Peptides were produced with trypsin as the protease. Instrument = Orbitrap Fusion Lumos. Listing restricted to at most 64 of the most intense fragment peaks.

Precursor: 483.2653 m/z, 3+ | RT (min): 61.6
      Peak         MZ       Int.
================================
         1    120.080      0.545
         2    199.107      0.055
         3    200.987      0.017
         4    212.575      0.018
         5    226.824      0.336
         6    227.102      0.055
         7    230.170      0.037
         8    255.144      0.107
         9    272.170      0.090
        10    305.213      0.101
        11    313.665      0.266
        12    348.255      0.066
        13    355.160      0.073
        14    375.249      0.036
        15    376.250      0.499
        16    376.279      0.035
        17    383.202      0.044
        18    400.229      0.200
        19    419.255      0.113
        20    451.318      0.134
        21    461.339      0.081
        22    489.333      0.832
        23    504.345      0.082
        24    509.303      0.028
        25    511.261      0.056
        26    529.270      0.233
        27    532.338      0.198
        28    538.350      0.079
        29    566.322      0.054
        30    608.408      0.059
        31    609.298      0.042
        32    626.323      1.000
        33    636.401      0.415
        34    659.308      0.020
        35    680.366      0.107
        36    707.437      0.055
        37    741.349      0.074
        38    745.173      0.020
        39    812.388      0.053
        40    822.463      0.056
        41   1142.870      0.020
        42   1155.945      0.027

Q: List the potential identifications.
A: (tmtpro)-ALFADPEQPR 99%

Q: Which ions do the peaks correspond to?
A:
y2: 272.170
y3: 400.229
y4: 529.270
y5: 626.323
y5^2+: 313.665
y6: 741.349
y7: 812.388
b1: 376.250
b2: 489.333
b3: 636.401
b4: 707.437
b5: 822.463
y2-17: 255.144
y3-17: 383.202
y4-18: 511.261
y5-17: 609.298
a1: 348.255
a2: 461.339
a3: 608.408
internal PE-28: 199.107
internal PE: 227.102
internal PEQ: 355.160
Imm-F: 120.080
tag ion: 305.213

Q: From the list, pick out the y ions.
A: y2, y3, y4, y5, y6 and y7.